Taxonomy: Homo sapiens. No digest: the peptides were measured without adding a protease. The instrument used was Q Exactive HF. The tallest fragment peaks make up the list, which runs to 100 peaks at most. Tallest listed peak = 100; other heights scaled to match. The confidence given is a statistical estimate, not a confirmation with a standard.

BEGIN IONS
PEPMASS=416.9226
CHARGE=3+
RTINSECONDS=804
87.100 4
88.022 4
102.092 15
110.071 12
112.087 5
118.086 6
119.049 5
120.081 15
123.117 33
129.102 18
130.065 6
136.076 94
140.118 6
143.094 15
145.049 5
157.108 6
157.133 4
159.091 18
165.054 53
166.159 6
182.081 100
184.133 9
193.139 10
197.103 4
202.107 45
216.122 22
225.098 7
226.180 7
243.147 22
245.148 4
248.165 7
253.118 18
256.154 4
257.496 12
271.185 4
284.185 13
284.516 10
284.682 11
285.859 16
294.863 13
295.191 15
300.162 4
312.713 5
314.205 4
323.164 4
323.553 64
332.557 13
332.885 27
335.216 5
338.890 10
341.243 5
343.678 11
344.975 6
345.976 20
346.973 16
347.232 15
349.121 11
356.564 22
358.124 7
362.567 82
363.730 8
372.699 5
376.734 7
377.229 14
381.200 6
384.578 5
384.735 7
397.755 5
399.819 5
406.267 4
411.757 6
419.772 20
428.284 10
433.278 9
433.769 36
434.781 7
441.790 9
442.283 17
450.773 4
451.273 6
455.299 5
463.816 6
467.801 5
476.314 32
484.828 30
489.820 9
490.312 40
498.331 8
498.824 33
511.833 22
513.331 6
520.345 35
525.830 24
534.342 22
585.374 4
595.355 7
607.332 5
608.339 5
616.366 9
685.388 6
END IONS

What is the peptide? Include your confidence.
RRSLRTILAY
Match confidence: 99%

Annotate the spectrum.
182.081 [y1], 253.118 [y2], 157.108 [b2^2], 335.216 [b5^2], 442.283 [b7^2], 498.824 [b8^2], 534.342 [b9^2], 376.734 [b6-18^2], 377.229 [b6-17^2], 433.278 [b7-18^2], 433.769 [b7-17^2], 489.820 [b8-18^2], 490.312 [b8-17^2], 525.830 [b9-17^2], 513.331 [internal RSLR], 112.087 [immonium R-17], 136.076 [immonium Y]

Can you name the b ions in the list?
b2, b5, b7, b8 and b9.

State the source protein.
Dedicator of cytokinesis protein 8 (DOCK8, Q8NF50), residues 1571 to 1580.